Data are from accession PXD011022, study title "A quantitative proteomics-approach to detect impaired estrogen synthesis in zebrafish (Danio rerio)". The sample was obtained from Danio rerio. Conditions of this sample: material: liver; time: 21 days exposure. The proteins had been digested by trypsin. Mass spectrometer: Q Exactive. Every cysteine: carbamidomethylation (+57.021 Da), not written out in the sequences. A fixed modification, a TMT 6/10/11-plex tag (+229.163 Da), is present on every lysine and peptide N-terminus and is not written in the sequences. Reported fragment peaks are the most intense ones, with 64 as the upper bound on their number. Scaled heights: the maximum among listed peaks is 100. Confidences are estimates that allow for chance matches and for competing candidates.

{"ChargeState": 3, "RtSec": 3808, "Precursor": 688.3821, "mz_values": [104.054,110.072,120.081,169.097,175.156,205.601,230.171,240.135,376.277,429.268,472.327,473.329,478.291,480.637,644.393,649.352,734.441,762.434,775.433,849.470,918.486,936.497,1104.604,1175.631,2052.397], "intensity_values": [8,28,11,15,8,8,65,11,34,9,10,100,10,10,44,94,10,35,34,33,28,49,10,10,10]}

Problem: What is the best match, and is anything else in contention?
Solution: TFGNLSSPAAIMGNPK, near certain

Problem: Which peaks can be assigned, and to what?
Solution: [(104.054, "immonium M"), (120.081, "immonium F"), (169.097, "int PA"), (230.171, "intact tag"), (240.135, "int PAA"), (376.277, "y1"), (473.329, "y2"), (478.291, "b2"), (644.393, "y4"), (649.352, "b4"), (734.441, "a5"), (762.434, "b5"), (775.433, "y5"), (849.470, "b6"), (918.486, "b7-H2O"), (936.497, "b7"), (1104.604, "b9"), (1175.631, "b10")]

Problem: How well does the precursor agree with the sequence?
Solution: Theory gives m/z 688.3835; the error is then -2.0 ppm.